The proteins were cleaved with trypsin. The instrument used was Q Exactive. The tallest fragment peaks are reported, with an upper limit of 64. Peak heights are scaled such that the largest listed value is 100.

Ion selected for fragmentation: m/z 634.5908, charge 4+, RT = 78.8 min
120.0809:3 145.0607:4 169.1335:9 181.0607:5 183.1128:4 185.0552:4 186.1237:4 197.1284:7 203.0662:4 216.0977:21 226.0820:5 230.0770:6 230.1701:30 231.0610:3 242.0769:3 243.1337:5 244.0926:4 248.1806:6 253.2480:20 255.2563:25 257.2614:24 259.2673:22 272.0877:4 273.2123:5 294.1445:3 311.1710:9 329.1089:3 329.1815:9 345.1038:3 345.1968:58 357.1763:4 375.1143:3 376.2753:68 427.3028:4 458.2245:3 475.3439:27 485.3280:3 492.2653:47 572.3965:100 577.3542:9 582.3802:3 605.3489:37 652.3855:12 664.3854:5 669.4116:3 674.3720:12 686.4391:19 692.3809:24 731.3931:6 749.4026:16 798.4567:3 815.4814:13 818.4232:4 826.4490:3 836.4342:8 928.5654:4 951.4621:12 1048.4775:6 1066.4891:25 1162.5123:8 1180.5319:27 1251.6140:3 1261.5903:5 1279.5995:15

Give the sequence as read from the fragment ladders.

Given a precursor m/z of 634.5908 and a charge of 4+, the neutral mass equals 2534.334 Da.

y ladder from the C-terminus, baseline water + proton = 19.018:
y1 376.2753: +357.2575 = K(+229.16)
y2 475.3439: +99.0686 = V
y3 572.3965: +97.0526 = P
y4 686.4391: +114.0426 = N
y5 815.4814: +129.0423 = E
y6 928.5654: +113.0840 = L/I
The gap from the last y ion to the whole peptide (MH+) is 1606.78, which corresponds to an unread stretch

Series: b; read from: N-terminus; start: a proton (1.007):
b1 345.1968: +344.1895 = a mass that would fit D, after taking off the terminal +229.16
b2 492.2653: +147.0685 = F
b3 605.3489: +113.0836 = L/I
b4 692.3809: +87.0320 = S
b5 749.4026: +57.0217 = G
b6 836.4342: +87.0316 = S
b7 951.4621: +115.0279 = D
b8 1066.4891: +115.0270 = D
b9 1180.5319: +114.0428 = N
b10 1279.5995: +99.0676 = V

Across the two ladders, b 1279.5995 to the complement of y 928.5654: 328.18 = an unread stretch

These steps get as far as [344.1895]FLSGSDDNV[328.18]LENPVK[TMT6plex], leaving the gaps open. Each L may be isoleucine.

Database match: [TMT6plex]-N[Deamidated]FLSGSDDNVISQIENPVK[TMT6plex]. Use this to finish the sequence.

[TMT6plex]-N[Deamidated] accounts for the 344.1895 gap (calc. 344.190).
ISQ accounts for the 328.18 gap (calc. 328.175).
Peptide mass: 2534.327 Da (calculated).

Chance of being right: 99%
Annotation: y1 376.28 | y2 475.34 | y3 572.40 | y4 686.44 | y5 815.48 | y6 928.57 | b1 345.20 | b2 492.27 | b3 605.35 | b4 692.38 | b5 749.40 | b6 836.43 | b7 951.46 | b8 1066.49 | b9 1180.53 | b10 1279.60 | y4-17 669.41 | y5-17 798.46 | b4-18 674.37 | b5-18 731.39 | b6-18 818.42 | b8-18 1048.48 | b9-18 1162.51 | b10-18 1261.59 | a3 577.35 | a4 664.39 | internal SG 145.06 | internal PV-28 169.13 | internal SD-18 185.06 | internal PV 197.13 | internal SD 203.07 | internal SQ 216.10 | internal EN-18 226.08 | internal DN 230.08 | internal DD 231.06 | internal IE 243.13 | internal EN 244.09 | internal NPV 311.17 | internal ISQ 329.18 | internal DDN 345.10 | internal IEN 357.18 | internal GSDD 375.11 | internal SQIE 458.22 | Imm-F 120.08 | cleaved tag 230.17